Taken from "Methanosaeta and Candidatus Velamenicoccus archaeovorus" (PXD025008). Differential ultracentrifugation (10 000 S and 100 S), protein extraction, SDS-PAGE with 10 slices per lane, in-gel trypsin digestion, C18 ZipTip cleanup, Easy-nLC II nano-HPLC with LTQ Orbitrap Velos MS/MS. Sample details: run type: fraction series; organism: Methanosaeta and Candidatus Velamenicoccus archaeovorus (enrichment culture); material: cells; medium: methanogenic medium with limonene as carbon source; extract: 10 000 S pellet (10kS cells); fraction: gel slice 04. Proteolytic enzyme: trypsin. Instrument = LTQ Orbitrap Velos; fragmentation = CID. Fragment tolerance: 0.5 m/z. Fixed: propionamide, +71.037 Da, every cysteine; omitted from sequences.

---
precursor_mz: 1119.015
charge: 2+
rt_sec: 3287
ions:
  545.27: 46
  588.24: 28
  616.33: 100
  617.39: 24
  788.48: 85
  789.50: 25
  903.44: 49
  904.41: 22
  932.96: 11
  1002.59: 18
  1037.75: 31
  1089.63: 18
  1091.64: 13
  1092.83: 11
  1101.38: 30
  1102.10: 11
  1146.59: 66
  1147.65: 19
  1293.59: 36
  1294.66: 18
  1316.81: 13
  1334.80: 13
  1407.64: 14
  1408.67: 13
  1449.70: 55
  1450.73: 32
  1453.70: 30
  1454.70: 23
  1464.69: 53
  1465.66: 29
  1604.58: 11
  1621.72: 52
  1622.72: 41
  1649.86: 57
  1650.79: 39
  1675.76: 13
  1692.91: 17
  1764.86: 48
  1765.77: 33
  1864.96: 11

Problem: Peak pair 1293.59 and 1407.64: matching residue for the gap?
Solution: Measured gap 114.05 versus residue mass 114.04: a match to asparagine (N).

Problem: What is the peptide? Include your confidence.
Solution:
- YPLVDGQGNFGSVDGDAPAAMR (0.99)

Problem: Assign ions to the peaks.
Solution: 545.27 (y5) | 616.33 (y6) | 788.48 (y8) | 903.44 (y9) | 1002.59 (y10) | 1089.63 (y11) | 1146.59 (y12) | 1293.59 (y13) | 1407.64 (y14) | 1464.69 (y15) | 1649.86 (y17) | 1764.86 (y18) | 1037.75 (y21++) | 588.24 (b5) | 1091.64 (b10) | 1334.80 (b13) | 1449.70 (b14) | 1621.72 (b16) | 1692.91 (b17) | 1675.76 (b17-NH3) | 789.50 (y8 iso1) | 904.41 (y9 iso1) | 1092.83 (b10 iso1) | 1147.65 (y12 iso1) | 1294.66 (y13 iso1) | 1408.67 (y14 iso1) | 1450.73 (b14 iso1) | 1465.66 (y15 iso1) | 1622.72 (b16 iso1) | 1650.79 (y17 iso1) | 1765.77 (y18 iso1)

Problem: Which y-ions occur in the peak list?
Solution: y5, y6, y8, y9, y10, y11, y12, y13, y14, y15, y17, y18 and y21.

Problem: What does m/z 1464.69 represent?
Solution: Identity of m/z 1464.69: y15 - the last 15 residues (GNFGSVDGDAPAAMR), charge 1+.

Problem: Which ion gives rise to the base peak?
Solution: The m/z 616.33 peak is y6, meaning the last 6 residues (APAAMR), charge 1+.

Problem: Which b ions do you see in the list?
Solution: b5, b10, b13, b14, b16 and b17.